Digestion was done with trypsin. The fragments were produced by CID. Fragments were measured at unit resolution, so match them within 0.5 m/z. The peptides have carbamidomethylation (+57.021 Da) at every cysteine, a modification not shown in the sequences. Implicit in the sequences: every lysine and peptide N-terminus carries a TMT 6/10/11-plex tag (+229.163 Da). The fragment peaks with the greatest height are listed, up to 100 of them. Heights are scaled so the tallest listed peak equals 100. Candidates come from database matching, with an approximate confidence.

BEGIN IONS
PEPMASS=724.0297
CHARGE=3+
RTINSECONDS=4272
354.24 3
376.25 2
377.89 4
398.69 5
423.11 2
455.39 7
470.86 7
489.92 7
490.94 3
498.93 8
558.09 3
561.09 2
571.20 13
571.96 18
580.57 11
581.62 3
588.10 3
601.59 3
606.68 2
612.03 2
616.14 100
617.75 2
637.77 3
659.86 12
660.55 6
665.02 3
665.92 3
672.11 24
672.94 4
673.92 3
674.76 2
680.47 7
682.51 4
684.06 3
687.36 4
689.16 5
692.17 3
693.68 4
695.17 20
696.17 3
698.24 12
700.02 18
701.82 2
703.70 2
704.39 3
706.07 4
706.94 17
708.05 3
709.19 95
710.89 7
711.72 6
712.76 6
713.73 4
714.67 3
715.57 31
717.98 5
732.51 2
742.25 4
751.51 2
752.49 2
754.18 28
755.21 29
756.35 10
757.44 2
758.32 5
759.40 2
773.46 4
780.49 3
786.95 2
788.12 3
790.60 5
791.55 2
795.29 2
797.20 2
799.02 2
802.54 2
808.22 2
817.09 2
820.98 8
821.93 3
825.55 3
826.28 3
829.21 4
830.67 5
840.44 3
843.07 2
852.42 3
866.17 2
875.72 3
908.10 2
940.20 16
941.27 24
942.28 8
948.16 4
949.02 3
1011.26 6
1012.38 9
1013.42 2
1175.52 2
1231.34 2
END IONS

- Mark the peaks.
  b9++ at 616.14, b10++ at 709.19, y6 at 754.18, b10-H2O++ at 700.02, b8-H2O++ at 571.20, b8++ at 580.57

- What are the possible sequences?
  HCPTALSYAWPYAFTR
Confidence in the match: very high

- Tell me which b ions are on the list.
  b8, b9 and b10.

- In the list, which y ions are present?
  y6.

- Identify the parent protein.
  Protein furry homolog (Fry, E9Q8I9), residues 868 to 883.

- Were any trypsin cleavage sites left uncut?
  No, none.